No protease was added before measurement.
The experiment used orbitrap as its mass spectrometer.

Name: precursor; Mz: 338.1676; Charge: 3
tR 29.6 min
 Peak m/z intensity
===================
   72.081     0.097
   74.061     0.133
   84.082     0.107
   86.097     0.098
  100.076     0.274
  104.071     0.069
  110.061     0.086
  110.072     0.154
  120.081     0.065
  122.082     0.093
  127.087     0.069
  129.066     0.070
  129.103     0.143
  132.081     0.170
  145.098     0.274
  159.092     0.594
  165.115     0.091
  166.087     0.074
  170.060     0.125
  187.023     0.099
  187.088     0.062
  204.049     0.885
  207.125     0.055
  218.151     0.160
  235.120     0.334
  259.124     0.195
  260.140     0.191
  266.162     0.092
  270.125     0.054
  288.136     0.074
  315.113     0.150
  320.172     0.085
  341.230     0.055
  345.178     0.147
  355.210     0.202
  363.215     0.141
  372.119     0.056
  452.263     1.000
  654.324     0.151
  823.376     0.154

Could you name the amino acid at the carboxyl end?
Alanine, i.e. A.

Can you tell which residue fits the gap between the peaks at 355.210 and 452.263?
Here the gap is 97.053, a match for proline (P) with its residue mass of 97.053.

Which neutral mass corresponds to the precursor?
1011.481 Da, the result of (m/z minus 1.00728) times 3.

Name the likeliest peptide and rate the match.
ATWSDPHKA
Confidence: very high, 99%

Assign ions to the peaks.
452.263 -> y4 | 159.092 -> Imm-W | 145.098 -> a2 | 355.210 -> y3 | 218.151 -> y2 | 110.072 -> Imm-H | 823.376 -> y7-NH3 | 654.324 -> y6 | 363.215 -> int(PHK) | 74.061 -> Imm-T | 84.082 -> Imm-K-NH3